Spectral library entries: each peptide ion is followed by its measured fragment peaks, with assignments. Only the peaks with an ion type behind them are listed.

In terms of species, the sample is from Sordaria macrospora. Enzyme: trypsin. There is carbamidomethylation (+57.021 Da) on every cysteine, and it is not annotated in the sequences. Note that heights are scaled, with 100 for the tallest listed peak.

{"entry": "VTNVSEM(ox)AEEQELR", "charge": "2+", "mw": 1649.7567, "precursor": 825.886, "data": [[173.129, 6, "a2"], [175.119, 8, "y1"], [183.112, 7, "b2-H2O"], [186.123, 21, "int. NV-CO"], [201.123, 10, "b2"], [214.118, 7, "int. NV"], [216.098, 12, "int. TN"], [287.170, 2, "a3"], [288.202, 13, "y2"], [297.155, 30, "b3-H2O"], [301.149, 3, "int. NVS"], [315.166, 37, "b3"], [364.116, 2, "int. SEM(ox)"], [386.239, 17, "a4"], [402.199, 2, "int. TNVS"], [414.235, 10, "b4"], [417.244, 6, "y3"], [511.236, 1, "y8 2+"], [545.303, 12, "y4"], [619.271, 1, "y10 2+"], [674.347, 14, "y5"], [785.370, 3, "y6-H2O"], [793.881, 3, "parent-CH4SO 2+"], [803.388, 19, "y6"], [874.426, 33, "y7"], [957.456, 20, "y8-CH4SO"], [1021.463, 27, "y8"], [1086.501, 20, "y9-CH4SO"], [1132.487, 4, "y9-H2O"], [1150.501, 23, "y9"], [1173.533, 83, "y10-CH4SO"], [1219.526, 9, "y10-H2O"], [1220.505, 2, "y10-NH3"], [1237.537, 100, "y10"], [1272.606, 10, "y11-CH4SO"], [1336.612, 12, "y11"], [1450.638, 8, "y12"]]}
Confidence: 0.99

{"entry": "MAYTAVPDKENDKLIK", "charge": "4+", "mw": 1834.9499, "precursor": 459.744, "data": [[129.102, 21, "y1-H2O"], [130.086, 10, "y1-NH3"], [136.076, 43, "Imm-Y"], [145.097, 5, "int. TA-CO"], [147.113, 17, "y1"], [173.092, 15, "int. TA"], [175.089, 23, "a2"], [185.092, 5, "int. PD-CO"], [203.084, 9, "b2"], [207.112, 19, "int. AY-CO"], [213.087, 6, "int. PD"], [235.107, 6, "int. AY"], [237.123, 7, "int. YT-CO"], [244.128, 2, "int. DK"], [247.107, 7, "int. YT-H2O"], [260.197, 11, "y2"], [265.117, 5, "int. YT"], [272.160, 3, "int. TAV"], [318.144, 15, "int. AYT-H2O"], [336.154, 6, "int. AYT"], [341.180, 3, "int. PDK"], [366.145, 2, "b3"], [373.279, 5, "y3"], [449.182, 5, "b4-H2O"], [467.195, 2, "b4"], [470.222, 3, "int. PDKE"], [501.374, 7, "y4"], [520.214, 9, "b5-H2O"], [538.228, 2, "b5"], [591.824, 3, "y10-NH3 2+"], [649.868, 2, "y11 2+"], [699.291, 6, "int. PDKEND"], [730.442, 5, "y6"], [735.906, 2, "y13 2+"], [841.466, 6, "y7-H2O"], [859.478, 13, "y7"], [987.571, 23, "y8"], [1102.590, 21, "y9"], [1181.637, 9, "y10-H2O"], [1199.660, 100, "y10"]]}
Confidence: 0.99